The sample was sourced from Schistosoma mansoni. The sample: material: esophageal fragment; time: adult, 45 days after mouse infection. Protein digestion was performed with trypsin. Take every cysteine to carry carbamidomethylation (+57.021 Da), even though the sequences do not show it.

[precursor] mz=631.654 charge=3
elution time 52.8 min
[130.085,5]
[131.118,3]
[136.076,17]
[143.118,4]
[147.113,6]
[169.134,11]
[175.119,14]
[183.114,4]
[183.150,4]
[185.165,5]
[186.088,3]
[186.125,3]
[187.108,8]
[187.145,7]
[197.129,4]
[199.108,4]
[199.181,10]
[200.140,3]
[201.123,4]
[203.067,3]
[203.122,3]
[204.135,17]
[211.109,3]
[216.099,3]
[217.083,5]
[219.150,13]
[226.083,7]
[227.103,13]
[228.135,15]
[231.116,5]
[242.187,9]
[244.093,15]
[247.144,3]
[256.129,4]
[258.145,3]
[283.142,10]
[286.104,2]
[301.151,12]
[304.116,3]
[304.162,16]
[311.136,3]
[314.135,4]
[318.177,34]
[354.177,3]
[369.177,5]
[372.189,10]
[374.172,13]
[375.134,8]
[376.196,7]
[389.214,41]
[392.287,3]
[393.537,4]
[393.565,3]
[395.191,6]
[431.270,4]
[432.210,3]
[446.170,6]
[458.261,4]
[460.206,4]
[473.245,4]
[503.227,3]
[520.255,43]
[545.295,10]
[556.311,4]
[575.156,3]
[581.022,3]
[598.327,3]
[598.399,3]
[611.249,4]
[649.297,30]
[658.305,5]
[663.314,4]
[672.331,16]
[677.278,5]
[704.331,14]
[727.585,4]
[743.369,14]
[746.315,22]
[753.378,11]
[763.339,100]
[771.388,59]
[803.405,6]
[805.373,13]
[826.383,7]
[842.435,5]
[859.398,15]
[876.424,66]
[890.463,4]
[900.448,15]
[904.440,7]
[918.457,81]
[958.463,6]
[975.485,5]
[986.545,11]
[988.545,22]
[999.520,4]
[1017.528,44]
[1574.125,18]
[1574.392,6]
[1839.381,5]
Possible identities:
#1 LKTDSPEFVLNEMANGK | 99%
Mods: none | Calculated mass: 1891.9350 Da | Matched intensity: 70% | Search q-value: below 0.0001 | Protein: TGc domain-containing protein (A0A5K4F232) | Residues: 215-231 | Protein's organism: Schistosoma mansoni | Precursor neutral mass: 1891.940 Da
Peak assignments: y1 at 147.113, y2 at 204.135, y3 at 318.177, y4 at 389.214, y5 at 520.255, y6 at 649.297, y7 at 763.339, y8 at 876.424, y9 at 975.485, y15++ at 826.383, b2 at 242.187, b4 at 458.261, b5 at 545.295, b7 at 771.388, b8 at 918.457, b9 at 1017.528, y1-NH3 at 130.085, y2-H2O at 186.125, y2-NH3 at 187.108, y3-NH3 at 301.151, y4-NH3 at 372.189, y5-NH3 at 503.227, y7-NH3 at 746.315, y8-NH3 at 859.398, y9-NH3 at 958.463, b7-H2O at 753.378, b8-H2O at 900.448, b9-H2O at 999.520, a8 at 890.463, internal-AN at 186.088, internal-PE-CO at 199.108, internal-LN-CO at 200.140, internal-DS at 203.067, internal-NE-CO at 216.099, internal-TD at 217.083, internal-FV-CO at 219.150, internal-NE-H2O at 226.083, internal-PE at 227.103, internal-LN at 228.135, internal-NE at 244.093, internal-FV at 247.144, internal-TDS-H2O at 286.104, internal-TDS at 304.116, internal-SPE at 314.135, internal-PEF at 374.172, internal-NEM at 375.134, internal-KTDS at 432.210, internal-NEMA at 446.170